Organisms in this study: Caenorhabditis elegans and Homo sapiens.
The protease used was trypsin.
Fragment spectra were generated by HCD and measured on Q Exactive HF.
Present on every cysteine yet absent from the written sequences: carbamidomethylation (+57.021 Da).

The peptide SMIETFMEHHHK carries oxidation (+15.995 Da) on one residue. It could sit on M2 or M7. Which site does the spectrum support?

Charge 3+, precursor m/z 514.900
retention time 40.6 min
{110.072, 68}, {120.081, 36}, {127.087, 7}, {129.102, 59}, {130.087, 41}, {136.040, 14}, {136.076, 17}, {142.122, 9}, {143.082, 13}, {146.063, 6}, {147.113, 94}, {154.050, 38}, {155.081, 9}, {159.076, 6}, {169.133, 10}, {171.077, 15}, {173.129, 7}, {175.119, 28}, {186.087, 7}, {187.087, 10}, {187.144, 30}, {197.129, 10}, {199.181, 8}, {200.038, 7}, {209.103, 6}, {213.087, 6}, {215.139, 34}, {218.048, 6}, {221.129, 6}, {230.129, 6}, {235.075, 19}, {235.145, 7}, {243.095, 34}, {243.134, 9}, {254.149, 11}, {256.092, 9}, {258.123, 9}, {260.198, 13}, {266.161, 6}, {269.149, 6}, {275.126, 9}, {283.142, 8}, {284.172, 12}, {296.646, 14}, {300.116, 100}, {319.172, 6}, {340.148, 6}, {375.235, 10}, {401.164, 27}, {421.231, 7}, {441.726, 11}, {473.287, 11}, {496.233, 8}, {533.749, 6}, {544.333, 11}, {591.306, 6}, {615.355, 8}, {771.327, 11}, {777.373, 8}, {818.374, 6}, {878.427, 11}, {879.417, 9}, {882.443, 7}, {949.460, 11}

Result: site M2, SM(+15.99)IETFMEHHHK. The signal assigned to b2 at 235.075, y8++ at 533.749 and y6 at 818.374 is compatible with M2 and not with M7.

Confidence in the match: secure
Matched peaks:
m/z 110.072: H immonium
m/z 120.081: F immonium
m/z 129.102: y1-H2O
m/z 130.087: y1-NH3
m/z 147.113: y1
m/z 171.077: b2-CH4SO
m/z 235.075: b2
m/z 266.161: y2-H2O
m/z 284.172: y2
m/z 421.231: y3
m/z 533.749: y8++
m/z 818.374: y6